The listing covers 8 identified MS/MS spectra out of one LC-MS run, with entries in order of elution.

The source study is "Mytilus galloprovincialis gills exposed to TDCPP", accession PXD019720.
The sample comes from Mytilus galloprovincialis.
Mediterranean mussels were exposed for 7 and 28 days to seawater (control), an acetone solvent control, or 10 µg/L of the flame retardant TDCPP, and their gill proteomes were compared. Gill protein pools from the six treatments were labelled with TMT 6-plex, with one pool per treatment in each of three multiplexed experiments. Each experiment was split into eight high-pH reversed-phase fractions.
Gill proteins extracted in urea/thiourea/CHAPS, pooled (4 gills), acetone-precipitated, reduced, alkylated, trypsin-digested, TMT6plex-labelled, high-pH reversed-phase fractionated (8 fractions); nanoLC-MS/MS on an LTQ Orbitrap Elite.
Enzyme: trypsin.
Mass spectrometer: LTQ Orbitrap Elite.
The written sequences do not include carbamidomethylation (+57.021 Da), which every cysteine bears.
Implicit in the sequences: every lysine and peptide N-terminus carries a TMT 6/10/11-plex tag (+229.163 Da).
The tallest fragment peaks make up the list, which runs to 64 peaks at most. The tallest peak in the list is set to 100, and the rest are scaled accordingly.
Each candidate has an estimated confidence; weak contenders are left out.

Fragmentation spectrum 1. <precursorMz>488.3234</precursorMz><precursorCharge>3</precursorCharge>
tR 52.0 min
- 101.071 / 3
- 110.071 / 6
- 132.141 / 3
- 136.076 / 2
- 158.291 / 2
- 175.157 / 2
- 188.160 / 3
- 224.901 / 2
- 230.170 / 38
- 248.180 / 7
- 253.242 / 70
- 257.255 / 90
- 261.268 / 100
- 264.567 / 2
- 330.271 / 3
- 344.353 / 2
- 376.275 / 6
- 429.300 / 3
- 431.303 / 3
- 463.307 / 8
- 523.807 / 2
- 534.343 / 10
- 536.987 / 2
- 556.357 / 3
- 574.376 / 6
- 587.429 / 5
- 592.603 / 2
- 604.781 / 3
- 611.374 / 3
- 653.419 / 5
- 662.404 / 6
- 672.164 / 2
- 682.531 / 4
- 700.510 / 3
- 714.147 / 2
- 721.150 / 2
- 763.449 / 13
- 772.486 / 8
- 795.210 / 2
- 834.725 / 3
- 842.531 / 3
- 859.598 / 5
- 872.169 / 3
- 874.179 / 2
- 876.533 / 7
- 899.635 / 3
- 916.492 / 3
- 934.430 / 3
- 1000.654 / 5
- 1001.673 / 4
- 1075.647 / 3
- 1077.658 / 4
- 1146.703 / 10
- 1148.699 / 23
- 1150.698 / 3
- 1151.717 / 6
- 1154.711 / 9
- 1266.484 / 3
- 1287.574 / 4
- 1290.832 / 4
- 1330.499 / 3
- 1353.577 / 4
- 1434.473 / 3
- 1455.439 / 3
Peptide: KITQASK
Confidence: good, 90%
Other contenders: none close
Calculated monoisotopic mass: 1461.9487 Da | Bonds covered: 6 of 6 | Organism: Mytilus galloprovincialis | Measured neutral mass: 1461.948 Da
Fragment matches: imm Q = 101.071 | intact tag = 230.170 | y1 = 376.275 | y2 = 463.307 | y3 = 534.343 | b1 = 587.429 | y4 = 662.404 | b2 = 700.510 | y5 = 763.449 | y6 = 876.533 | b5 = 1000.654

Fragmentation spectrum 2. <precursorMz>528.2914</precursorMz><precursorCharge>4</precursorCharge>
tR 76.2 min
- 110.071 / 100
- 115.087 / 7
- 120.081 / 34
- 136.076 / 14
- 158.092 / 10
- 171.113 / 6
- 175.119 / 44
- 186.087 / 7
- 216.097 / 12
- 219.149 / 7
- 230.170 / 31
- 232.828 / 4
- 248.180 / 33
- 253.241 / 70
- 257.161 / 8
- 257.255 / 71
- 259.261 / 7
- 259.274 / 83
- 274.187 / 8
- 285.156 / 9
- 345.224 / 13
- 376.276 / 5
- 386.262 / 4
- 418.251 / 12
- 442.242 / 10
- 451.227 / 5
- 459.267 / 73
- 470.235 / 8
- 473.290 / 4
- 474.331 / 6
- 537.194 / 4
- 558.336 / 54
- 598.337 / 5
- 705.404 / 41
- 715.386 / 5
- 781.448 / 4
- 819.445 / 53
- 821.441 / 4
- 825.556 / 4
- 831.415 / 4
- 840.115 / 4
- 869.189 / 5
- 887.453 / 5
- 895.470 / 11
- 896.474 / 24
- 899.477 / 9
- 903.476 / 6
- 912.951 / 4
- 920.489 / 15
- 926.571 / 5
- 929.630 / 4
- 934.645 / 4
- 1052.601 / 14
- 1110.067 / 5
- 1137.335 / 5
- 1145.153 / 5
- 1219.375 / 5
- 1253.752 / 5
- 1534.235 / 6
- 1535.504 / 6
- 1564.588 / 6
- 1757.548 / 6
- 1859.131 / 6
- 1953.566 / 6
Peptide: TSYKDHTNFVNAVR
Confidence: firm, 99%
Other contenders: none close
Calculated monoisotopic mass: 2109.1373 Da | Bonds covered: 9 of 13 | Organism: Mytilus galloprovincialis | Measured neutral mass: 2109.136 Da
Fragment matches: imm H = 110.071 | imm F = 120.081 | imm Y = 136.076 | y1-NH3 = 158.092 | AV internal = 171.113 | y1 = 175.119 | NA internal = 186.087 | TN internal = 216.097 | intact tag = 230.170 | y2-NH3 = 257.161 | y2 = 274.187 | VNA internal = 285.156 | y3 = 345.224 | b2 = 418.251 | y4-NH3 = 442.242 | y4 = 459.267 | KD internal = 473.290 | y5 = 558.336 | y6 = 705.404 | y7 = 819.445 | y8-NH3 = 903.476 | y8 = 920.489

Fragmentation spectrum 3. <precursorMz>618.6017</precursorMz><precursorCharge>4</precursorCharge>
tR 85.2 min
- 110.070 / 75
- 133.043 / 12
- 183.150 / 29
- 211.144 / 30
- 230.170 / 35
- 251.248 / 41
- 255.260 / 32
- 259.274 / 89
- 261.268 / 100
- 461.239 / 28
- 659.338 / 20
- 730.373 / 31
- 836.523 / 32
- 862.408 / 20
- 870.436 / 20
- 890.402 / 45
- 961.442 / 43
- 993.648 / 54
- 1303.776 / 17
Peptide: CAPTACAHPLVAPYKK
Confidence: good, 90%
Other contenders: none close
Calculated monoisotopic mass: 2470.3797 Da | Bonds covered: 6 of 15 | Organism: Mytilus galloprovincialis | Measured neutral mass: 2470.378 Da
Fragment matches: imm H = 110.070 | imm C(cam) = 133.043 | intact tag = 230.170 | b2 = 461.239 | b4 = 659.338 | b5 = 730.373 | a6 = 862.408 | b6 = 890.402 | b7 = 961.442 | y4 = 993.648

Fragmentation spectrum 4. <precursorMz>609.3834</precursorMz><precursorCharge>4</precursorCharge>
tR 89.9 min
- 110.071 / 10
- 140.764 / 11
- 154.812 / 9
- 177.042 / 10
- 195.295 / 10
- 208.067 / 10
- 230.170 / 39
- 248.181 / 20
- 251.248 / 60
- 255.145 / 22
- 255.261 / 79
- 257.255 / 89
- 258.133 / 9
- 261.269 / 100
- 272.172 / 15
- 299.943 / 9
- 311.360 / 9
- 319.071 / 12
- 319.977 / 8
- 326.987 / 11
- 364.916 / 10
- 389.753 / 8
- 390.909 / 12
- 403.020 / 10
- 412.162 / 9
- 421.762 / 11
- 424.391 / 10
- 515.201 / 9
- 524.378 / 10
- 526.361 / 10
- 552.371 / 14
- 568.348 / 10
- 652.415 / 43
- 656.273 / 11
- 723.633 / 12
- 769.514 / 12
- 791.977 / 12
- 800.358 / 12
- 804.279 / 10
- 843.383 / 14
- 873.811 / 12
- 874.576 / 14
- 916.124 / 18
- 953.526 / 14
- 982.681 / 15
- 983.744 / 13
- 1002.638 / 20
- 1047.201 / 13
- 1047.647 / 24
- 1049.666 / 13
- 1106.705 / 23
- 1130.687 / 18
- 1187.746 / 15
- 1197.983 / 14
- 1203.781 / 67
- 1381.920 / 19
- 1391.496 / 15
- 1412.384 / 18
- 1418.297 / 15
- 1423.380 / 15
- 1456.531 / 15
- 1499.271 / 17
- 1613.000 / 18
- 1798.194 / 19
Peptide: KSSLQQTPPKPVAIPR
Confidence: good, 90%
Other contenders: none close
Calculated monoisotopic mass: 2433.5040 Da | Bonds covered: 6 of 15 | Organism: Mytilus galloprovincialis | Measured neutral mass: 2433.504 Da
Fragment matches: intact tag = 230.170 | y2-NH3 = 255.145 | y2 = 272.172 | y6 = 652.415 | b4 = 874.576 | b5 = 1002.638 | b6 = 1130.687 | y9 = 1203.781

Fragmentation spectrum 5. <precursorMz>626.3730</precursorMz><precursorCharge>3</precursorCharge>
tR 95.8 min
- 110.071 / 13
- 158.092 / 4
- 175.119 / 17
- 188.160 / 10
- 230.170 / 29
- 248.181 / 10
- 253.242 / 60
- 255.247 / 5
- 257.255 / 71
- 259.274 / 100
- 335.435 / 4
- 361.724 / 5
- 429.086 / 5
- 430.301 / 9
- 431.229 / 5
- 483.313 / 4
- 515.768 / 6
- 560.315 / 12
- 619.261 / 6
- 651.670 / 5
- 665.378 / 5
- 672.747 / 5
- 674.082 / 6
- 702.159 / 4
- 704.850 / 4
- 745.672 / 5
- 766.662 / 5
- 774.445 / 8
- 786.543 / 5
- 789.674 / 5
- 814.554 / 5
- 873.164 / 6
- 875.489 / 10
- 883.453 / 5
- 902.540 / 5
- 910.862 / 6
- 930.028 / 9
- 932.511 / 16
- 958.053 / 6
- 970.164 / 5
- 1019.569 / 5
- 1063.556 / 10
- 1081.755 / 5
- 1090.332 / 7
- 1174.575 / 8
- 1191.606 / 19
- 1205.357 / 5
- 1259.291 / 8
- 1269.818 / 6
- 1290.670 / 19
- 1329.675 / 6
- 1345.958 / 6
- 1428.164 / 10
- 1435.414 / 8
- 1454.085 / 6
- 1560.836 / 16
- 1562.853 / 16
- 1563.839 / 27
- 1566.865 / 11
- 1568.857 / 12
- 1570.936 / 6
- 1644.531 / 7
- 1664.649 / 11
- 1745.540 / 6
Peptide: KVQMGTTLGQISR
Confidence: firm, 99%
Other contenders: none close
Calculated monoisotopic mass: 1876.0970 Da | Bonds covered: 8 of 12 | Organism: Mytilus galloprovincialis | Measured neutral mass: 1876.097 Da
Fragment matches: y1-NH3 = 158.092 | y1 = 175.119 | intact tag = 230.170 | y5 = 560.315 | y7 = 774.445 | b3 = 814.554 | y8 = 875.489 | y9 = 932.511 | y10 = 1063.556 | y11-NH3 = 1174.575 | y11 = 1191.606 | y12 = 1290.670

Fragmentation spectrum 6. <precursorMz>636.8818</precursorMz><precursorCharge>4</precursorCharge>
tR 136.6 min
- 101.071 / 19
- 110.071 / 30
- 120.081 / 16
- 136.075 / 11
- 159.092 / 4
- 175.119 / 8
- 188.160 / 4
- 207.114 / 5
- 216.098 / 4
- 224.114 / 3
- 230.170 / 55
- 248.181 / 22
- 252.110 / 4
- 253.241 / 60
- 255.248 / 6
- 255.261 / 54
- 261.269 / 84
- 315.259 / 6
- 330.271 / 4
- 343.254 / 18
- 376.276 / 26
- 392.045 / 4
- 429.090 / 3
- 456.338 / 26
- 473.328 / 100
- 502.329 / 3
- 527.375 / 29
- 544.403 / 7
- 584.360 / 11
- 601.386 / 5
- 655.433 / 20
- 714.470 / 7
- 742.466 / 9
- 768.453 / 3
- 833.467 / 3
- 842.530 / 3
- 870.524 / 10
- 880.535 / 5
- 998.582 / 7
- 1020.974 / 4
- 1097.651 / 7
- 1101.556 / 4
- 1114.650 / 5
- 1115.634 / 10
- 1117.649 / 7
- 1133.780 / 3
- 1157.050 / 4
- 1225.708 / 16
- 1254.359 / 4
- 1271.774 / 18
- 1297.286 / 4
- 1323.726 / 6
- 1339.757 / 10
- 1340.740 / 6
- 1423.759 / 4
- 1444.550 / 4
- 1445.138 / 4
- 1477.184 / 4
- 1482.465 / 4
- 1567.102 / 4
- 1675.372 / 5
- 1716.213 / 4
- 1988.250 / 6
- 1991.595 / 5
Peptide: LIAQSQQVQNHLLQIQPK
Confidence: firm, 99%
Other contenders: none close
Calculated monoisotopic mass: 2543.4953 Da | Bonds covered: 15 of 17 | Organism: Mytilus galloprovincialis | Measured neutral mass: 2543.498 Da
Fragment matches: imm Q = 101.071 | imm H = 110.071 | QS internal = 216.098 | NH-CO internal = 224.114 | intact tag = 230.170 | NH internal = 252.110 | a1 = 315.259 | b1 = 343.254 | y1 = 376.276 | b2 = 456.338 | y2 = 473.328 | b3 = 527.375 | y3-NH3 = 584.360 | y3 = 601.386 | b4 = 655.433 | y4 = 714.470 | b5 = 742.466 | y5 = 842.530 | b6 = 870.524 | b7 = 998.582 | b8 = 1097.651 | b9 = 1225.708 | b10 = 1339.757

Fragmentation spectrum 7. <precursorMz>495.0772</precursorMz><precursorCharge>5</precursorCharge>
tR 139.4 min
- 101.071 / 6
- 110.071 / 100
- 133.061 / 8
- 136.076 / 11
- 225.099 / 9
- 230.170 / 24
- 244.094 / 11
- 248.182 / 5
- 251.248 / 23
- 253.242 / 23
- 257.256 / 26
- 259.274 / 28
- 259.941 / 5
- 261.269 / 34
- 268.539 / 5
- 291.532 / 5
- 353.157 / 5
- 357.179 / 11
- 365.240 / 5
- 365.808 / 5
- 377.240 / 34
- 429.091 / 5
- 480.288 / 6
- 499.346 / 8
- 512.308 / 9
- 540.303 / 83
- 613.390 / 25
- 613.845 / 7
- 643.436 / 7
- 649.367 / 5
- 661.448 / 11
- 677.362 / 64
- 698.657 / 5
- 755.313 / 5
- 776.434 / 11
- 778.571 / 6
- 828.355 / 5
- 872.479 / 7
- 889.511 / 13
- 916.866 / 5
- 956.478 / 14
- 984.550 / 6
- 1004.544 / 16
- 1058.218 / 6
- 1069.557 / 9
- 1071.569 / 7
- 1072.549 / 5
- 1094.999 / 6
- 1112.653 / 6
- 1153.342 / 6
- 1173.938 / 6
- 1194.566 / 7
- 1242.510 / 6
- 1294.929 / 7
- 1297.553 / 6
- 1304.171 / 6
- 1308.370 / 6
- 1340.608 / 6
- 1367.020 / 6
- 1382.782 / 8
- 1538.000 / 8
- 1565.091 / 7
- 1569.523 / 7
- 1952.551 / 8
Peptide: FYHVLDQILSHENNKR
Confidence: good, 90%
Other contenders: none close
Calculated monoisotopic mass: 2470.3487 Da | Bonds covered: 7 of 15 | Organism: Mytilus galloprovincialis | Measured neutral mass: 2470.350 Da
Fragment matches: imm Q = 101.071 | imm H = 110.071 | imm Y = 136.076 | SH internal = 225.099 | intact tag = 230.170 | DQ internal = 244.094 | LDQ internal = 357.179 | b1 = 377.240 | a2 = 512.308 | b2 = 540.303 | y8++ = 613.845 | a3 = 649.367 | b3 = 677.362 | b4 = 776.434 | y5-NH3 = 872.479 | b5 = 889.511 | b6 = 1004.544

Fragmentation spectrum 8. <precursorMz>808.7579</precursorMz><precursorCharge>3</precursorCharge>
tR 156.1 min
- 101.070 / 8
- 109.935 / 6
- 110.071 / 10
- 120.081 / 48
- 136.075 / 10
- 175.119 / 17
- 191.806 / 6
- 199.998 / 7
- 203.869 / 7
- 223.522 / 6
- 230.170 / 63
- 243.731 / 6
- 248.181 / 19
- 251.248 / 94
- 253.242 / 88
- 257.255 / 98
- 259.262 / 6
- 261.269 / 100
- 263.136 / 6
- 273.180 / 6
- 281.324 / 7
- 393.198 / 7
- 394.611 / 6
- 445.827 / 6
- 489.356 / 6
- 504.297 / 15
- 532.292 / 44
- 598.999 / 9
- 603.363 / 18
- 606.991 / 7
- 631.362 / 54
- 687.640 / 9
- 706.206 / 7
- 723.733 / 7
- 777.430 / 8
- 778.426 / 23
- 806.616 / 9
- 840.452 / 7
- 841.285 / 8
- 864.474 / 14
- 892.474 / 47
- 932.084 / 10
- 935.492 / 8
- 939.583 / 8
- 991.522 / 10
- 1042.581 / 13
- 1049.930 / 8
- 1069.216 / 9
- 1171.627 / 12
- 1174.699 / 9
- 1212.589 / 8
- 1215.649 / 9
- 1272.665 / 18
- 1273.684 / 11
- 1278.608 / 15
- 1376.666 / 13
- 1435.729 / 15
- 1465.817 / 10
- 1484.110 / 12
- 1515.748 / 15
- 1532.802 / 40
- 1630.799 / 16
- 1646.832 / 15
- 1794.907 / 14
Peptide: SSQVFNPYTEFKEFSR
Confidence: firm, 99%
Other contenders: none close
Calculated monoisotopic mass: 2423.2527 Da | Bonds covered: 9 of 15 | Organism: Mytilus galloprovincialis | Measured neutral mass: 2423.252 Da
Fragment matches: imm Q = 101.070 | imm F = 120.081 | imm Y = 136.075 | y1 = 175.119 | intact tag = 230.170 | a3 = 504.297 | b3 = 532.292 | a4 = 603.363 | b4 = 631.362 | b5 = 778.426 | a6 = 864.474 | b6 = 892.474 | b12-NH3++ = 935.492 | y6 = 1042.581 | y7 = 1171.627 | y8 = 1272.665 | y9 = 1435.729 | y10-NH3 = 1515.748 | y10 = 1532.802 | y11 = 1646.832